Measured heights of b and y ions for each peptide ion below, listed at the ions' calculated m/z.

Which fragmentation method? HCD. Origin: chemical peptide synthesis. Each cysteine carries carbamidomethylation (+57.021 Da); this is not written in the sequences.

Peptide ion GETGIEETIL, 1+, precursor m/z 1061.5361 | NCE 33
(132.10 3.2) = y1
(187.07 60.4) = b2
(245.19 17.7) = y2
(288.12 83.0) = b3
(345.14 98.8) = b4
(346.23 6.5) = y3
(458.22 100.0) = b5
(475.28 2.8) = y4
(587.27 52.7) = b6
(716.31 23.1) = b7
(817.36 26.4) = b8
(930.44 3.1) = b9

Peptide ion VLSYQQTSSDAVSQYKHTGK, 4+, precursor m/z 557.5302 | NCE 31
(147.11 67.1) = y1
(204.13 24.6) = y2
(213.16 50.0) = b2
(300.19 17.6) = b3
(305.18 55.4) = y3
(442.24 25.5) = y4
(474.75 27.5) = y8 2+
(524.28 17.0) = y9 2+
(559.80 36.4) = y10 2+
(570.34 20.7) = y5
(591.31 18.2) = b5
(617.31 53.1) = y11 2+
(643.31 12.6) = y17 3+
(660.83 81.0) = y12 2+
(704.35 100.0) = y13 2+
(719.37 10.4) = b6
(733.40 25.3) = y6
(754.87 49.6) = y14 2+
(818.90 14.6) = y15 2+
(907.45 11.6) = b8
(948.49 61.8) = y8

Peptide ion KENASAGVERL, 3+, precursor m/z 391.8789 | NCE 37
(132.10 7.7) = y1
(258.14 12.0) = b2
(258.66 4.0) = y4 2+
(265.63 1.1) = b5 2+
(288.20 60.3) = y2
(372.19 35.6) = b3
(379.20 2.3) = b8 2+
(417.25 100.0) = y3
(443.22 28.4) = b4
(516.31 27.1) = y4
(530.26 12.2) = b5
(573.34 92.0) = y5
(601.29 1.6) = b6
(644.37 25.2) = y6
(658.32 3.7) = b7
(731.40 2.6) = y7

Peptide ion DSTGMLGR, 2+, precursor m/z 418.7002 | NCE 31
(175.12 10.2) = y1
(203.07 9.0) = b2
(232.14 20.6) = y2
(238.64 1.9) = y4 2+
(267.15 0.4) = y5 2+
(317.67 1.0) = y6 2+
(345.22 39.5) = y3
(361.14 1.1) = b4
(476.26 30.1) = y4
(533.29 100.0) = y5
(634.33 44.2) = y6
(721.37 1.1) = y7

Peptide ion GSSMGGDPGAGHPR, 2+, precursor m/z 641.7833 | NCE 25
(175.12 0.7) = y1
(232.09 2.5) = b3
(272.17 22.4) = y2
(346.19 4.2) = y7 2+
(363.13 4.1) = b4
(409.23 2.6) = y3
(420.15 1.1) = b5
(432.21 0.8) = y9 2+
(460.72 6.0) = y10 2+
(466.25 4.3) = y4
(526.24 10.5) = y11 2+
(537.29 0.9) = y5
(569.76 13.4) = y12 2+
(592.20 34.6) = b7
(594.31 1.3) = y6
(613.27 0.9) = y13 2+
(691.36 100.0) = y7
(806.39 5.5) = y8
(817.31 1.3) = b10
(863.41 8.7) = y9
(874.34 1.2) = b11
(920.43 32.6) = y10
(1011.39 13.0) = b12
(1051.47 3.2) = y11

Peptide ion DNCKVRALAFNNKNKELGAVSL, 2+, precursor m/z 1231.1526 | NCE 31
(219.13 1.6) = y2
(518.20 1.7) = b4
(559.34 3.8) = y6
(617.27 3.7) = b5
(766.39 3.5) = b13 2+
(773.37 5.0) = b6
(816.48 4.8) = y8
(823.41 3.6) = b14 2+
(844.41 2.6) = b7
(887.46 13.1) = b15 2+
(930.53 7.7) = y9
(951.98 15.5) = b16 2+
(957.49 11.4) = b8
(1008.53 42.8) = b17 2+
(1028.53 12.3) = b9
(1037.04 18.9) = b18 2+
(1072.56 46.2) = b19 2+
(1116.62 3.8) = y20 2+
(1122.09 100.0) = b20 2+
(1165.61 32.9) = b21 2+
(1173.64 29.7) = y21 2+
(1175.60 6.6) = b10
(1286.71 2.2) = y12
(1289.64 4.1) = b11
(1403.68 2.2) = b12
(1531.78 2.1) = b13

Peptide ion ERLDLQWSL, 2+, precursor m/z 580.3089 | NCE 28
(132.10 13.6) = y1
(219.13 41.9) = y2
(286.15 1.7) = b2
(314.18 0.7) = b5 2+
(378.21 7.3) = b6 2+
(399.24 1.4) = b3
(405.21 9.9) = y3
(471.25 7.4) = b7 2+
(514.26 9.3) = b4
(514.76 8.2) = b8 2+
(533.27 1.1) = y4
(627.35 15.3) = b5
(755.40 100.0) = b6
(941.48 52.6) = b7
(1028.52 13.3) = b8

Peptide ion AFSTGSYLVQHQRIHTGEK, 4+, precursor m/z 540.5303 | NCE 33
(147.11 66.7) = y1
(219.11 78.4) = b2
(306.14 16.5) = b3
(333.18 33.4) = y3
(420.74 13.3) = y7 2+
(434.22 55.6) = y4
(484.77 12.2) = y8 2+
(530.28 20.4) = b14 3+
(553.30 41.3) = y9 2+
(571.28 20.2) = y5
(584.98 27.8) = y15 3+
(617.33 59.9) = y10 2+
(660.32 19.8) = b12 2+
(666.86 70.5) = y11 2+
(684.37 26.8) = y6
(723.40 78.7) = y12 2+
(804.93 42.8) = y13 2+
(848.45 41.9) = y14 2+
(876.96 100.0) = y15 2+
(1105.59 15.6) = y9

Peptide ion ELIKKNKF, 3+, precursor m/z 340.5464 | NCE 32
(166.09 100.0) = y1
(294.18 30.3) = y2
(332.71 38.4) = y5 2+
(389.25 33.7) = y6 2+
(408.22 19.3) = y3
(427.78 17.1) = b7 2+
(536.32 46.1) = y4
(664.41 34.0) = y5

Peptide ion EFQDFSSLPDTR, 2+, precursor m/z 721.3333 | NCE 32
(175.12 6.7) = y1
(276.17 100.0) = y2
(277.12 5.6) = b2
(405.18 4.2) = b3
(488.25 69.6) = y4
(520.20 4.4) = b4
(601.33 19.8) = y5
(667.27 3.2) = b5
(688.36 39.7) = y6
(775.39 83.6) = y7
(922.46 46.5) = y8
(1037.49 59.2) = y9
(1165.55 18.3) = y10